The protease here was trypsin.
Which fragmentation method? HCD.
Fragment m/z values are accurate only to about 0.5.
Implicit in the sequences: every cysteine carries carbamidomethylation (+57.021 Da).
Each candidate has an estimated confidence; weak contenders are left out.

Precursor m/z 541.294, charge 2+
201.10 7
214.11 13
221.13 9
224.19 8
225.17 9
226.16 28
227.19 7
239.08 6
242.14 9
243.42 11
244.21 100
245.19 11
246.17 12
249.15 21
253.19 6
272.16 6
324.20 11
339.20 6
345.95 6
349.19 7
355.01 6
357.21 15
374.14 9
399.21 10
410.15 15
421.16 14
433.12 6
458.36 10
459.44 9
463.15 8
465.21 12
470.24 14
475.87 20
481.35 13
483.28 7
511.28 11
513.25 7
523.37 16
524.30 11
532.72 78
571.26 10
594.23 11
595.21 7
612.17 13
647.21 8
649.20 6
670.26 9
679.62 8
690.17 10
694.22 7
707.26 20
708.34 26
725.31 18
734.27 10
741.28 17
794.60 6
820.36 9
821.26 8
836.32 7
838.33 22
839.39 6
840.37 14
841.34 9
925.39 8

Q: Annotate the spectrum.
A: 244.21 y2; 357.21 y3; 470.24 y4; 571.26 y5; 708.34 y6; 836.32 y7; 475.87 y8^2; 246.17 b2; 374.14 b3; 511.28 b4; 612.17 b5; 725.31 b6; 838.33 b7; 226.16 y2-H2O; 339.20 y3-H2O; 594.23 b5-H2O; 707.26 b6-H2O; 820.36 b7-H2O; 532.72 parent-H2O^2; 839.39 b7+i

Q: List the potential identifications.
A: MNQHTLLPK 99%

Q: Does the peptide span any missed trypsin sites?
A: Zero.

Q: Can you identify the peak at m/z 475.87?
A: At m/z 475.87: y8^2, corresponding to the last 8 residues (NQHTLLPK), charge 2+.